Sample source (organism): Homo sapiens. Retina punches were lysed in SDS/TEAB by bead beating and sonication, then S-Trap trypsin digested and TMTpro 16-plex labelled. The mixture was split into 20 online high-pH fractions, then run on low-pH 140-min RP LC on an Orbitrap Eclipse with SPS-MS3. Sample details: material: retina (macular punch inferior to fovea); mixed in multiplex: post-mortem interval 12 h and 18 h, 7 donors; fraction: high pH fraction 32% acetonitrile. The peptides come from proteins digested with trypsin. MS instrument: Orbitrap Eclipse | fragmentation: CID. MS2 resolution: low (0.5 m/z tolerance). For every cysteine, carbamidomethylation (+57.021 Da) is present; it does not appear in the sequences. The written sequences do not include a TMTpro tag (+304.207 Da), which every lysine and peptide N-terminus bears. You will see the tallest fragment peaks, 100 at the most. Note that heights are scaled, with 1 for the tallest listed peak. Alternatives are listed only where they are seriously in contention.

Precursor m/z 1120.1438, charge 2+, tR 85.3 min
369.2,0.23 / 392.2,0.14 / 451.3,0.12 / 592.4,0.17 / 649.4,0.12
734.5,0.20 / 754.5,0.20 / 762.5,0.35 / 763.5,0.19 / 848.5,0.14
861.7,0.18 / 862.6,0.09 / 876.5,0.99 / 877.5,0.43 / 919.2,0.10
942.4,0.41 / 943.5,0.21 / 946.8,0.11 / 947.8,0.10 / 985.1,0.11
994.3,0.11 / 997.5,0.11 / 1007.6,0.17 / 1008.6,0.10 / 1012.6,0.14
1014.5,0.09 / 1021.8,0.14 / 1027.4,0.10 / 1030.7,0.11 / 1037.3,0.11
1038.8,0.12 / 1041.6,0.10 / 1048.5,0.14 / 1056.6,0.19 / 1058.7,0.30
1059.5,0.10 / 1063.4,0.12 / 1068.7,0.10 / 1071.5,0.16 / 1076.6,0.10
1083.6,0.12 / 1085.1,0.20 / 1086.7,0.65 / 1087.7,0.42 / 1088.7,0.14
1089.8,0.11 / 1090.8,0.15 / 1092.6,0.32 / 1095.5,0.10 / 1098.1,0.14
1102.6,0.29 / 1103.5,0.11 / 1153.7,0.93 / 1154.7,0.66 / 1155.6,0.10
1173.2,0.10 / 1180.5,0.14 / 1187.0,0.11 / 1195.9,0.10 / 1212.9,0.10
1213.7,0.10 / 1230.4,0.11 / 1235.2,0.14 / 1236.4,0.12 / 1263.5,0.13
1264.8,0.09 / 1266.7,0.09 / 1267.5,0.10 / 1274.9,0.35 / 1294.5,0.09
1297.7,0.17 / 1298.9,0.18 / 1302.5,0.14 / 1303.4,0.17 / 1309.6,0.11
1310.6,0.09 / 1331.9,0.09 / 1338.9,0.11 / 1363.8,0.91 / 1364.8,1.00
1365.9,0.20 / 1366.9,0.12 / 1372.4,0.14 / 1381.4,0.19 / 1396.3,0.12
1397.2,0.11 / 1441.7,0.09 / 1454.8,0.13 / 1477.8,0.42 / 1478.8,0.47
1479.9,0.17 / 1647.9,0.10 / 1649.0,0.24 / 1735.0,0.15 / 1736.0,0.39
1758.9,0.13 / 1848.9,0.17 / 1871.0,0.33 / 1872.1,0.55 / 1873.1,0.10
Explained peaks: 369.2 (y3), 942.4 (y8), 1056.6 (y9), 1153.7 (y10), 1266.7 (y11), 1363.8 (y12), 1477.8 (y13), 1647.9 (y15), 1735.0 (y16), 392.2 (b1), 592.4 (b3), 649.4 (b4), 762.5 (b5), 876.5 (b6), 1086.7 (b8), 1297.7 (b10), 1871.0 (b15), 1068.7 (b8-H2O), 734.5 (a5), 848.5 (a6), 1058.7 (a8), 763.5 (b5 M+1), 877.5 (b6 M+1), 943.5 (y8 M+1), 1087.7 (b8 M+1), 1154.7 (y10 M+1), 1478.8 (y13 M+1)
Match: SISGLNPLPNPSYLLPPR
Confidence: near certain
Modifications: only the fixed ones
Molecular formula: C97[13C]7H168N24[15N]2O28
Monoisotopic mass: 2238.2697 Da
Precursor mass error: +1.5 ppm
Intensity explained: 46%
Bond coverage: 11 of 17
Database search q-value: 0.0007
Protein match: Alpha-internexin (INA, Q16352)
Species: Homo sapiens
Precursor neutral mass: 2238.273 Da
Termini: one end was not made by the enzyme